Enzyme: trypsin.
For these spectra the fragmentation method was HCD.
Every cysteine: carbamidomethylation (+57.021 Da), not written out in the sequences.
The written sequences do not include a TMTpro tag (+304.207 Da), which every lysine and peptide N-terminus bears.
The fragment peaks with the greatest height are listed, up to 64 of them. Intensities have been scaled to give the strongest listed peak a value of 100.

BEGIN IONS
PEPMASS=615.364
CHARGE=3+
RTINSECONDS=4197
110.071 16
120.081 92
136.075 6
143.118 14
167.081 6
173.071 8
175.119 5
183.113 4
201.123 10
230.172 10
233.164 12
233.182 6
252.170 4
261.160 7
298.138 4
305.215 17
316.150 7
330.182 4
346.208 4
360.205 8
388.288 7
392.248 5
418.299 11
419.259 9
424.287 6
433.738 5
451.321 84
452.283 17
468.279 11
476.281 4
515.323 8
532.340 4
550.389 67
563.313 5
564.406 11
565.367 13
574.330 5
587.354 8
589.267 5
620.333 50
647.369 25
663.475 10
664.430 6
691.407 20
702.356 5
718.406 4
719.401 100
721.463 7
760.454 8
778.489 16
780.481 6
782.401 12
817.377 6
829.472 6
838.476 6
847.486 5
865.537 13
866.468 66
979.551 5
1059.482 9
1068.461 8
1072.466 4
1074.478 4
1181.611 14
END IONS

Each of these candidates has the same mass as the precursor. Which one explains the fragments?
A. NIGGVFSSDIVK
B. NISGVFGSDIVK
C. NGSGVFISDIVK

Pick C, NGSGVFISDIVK. Compare the matched b and y ions: 9 for A, 9 for B and 13 for C.

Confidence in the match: 99%
Assignments: {"immonium F": 120.081, "IS-H2O internal": 183.113, "IS internal": 201.123, "FI-CO internal": 233.164, "FI internal": 261.160, "ISD-H2O internal": 298.138, "whole tag": 305.215, "ISD internal": 316.150, "b1": 419.259, "y1": 451.321, "b2": 476.281, "y2": 550.389, "b3": 563.313, "b4": 620.333, "y3": 663.475, "a5": 691.407, "b5": 719.401, "y4": 778.489, "a6": 838.476, "y5": 865.537, "b6": 866.468, "b7": 979.551, "b9": 1181.611}